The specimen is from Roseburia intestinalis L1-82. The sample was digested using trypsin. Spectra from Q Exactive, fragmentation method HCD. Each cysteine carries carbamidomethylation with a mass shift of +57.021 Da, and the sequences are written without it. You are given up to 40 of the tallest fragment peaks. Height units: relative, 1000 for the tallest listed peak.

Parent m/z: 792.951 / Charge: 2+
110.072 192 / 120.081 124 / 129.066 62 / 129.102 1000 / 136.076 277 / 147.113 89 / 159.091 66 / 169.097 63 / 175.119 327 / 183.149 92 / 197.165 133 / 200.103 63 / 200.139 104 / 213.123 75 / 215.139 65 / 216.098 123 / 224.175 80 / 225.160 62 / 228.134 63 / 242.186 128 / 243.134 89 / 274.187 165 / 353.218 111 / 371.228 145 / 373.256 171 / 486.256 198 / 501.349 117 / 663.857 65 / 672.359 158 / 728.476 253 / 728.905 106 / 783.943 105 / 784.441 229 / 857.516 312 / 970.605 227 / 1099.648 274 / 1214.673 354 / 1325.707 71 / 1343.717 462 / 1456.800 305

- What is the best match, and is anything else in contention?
  KLEDELENLKVVR, very high, 99%

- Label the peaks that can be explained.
  y11 1343.717, y10 1214.673, y1 175.119, y7 857.516, y12 1456.800, y9 1099.648, y6 728.476, precursor-NH3++ 784.441, y8 970.605, b4 486.256, y3 373.256, y2 274.187, y11++ 672.359, b3 371.228, b2 242.186, y4 501.349, b3-H2O 353.218, y12++ 728.905, precursor-H2O++ 783.943, internal-NL-CO 200.139, internal-LE 243.134, b2-H2O 224.175, y11-H2O 1325.707, internal-LE-CO 215.139, internal-NL 228.134, b2-NH3 225.160

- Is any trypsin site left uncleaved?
  2 found, after K1 and K10.

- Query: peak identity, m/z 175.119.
  The ion at m/z 175.119 is y1, corresponding to the last residue (R), charge 1+.